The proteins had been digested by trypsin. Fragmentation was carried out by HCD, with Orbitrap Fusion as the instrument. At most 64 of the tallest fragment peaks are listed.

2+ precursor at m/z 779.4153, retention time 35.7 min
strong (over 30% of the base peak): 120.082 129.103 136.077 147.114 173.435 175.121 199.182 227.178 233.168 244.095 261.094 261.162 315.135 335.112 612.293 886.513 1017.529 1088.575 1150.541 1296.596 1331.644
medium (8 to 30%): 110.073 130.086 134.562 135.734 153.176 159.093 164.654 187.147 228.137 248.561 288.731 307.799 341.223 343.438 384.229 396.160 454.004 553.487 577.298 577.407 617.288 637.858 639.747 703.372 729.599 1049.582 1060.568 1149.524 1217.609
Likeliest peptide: LINEASNINEAIEK [strong, 90%]
PTMs: none | Theoretical neutral mass: 1556.8046 Da | Precursor mass error: +7.3 ppm | Intensity explained: 31% | Precursor neutral mass: 1556.816 Da
Peak labels:
129.10 y1-H2O
130.09 y1-NH3
147.11 y1
199.18 a2
227.18 b2
315.14 int NEA
341.22 b3
703.37 y6
1017.53 y9
1088.58 y10
1217.61 y11
1331.64 y12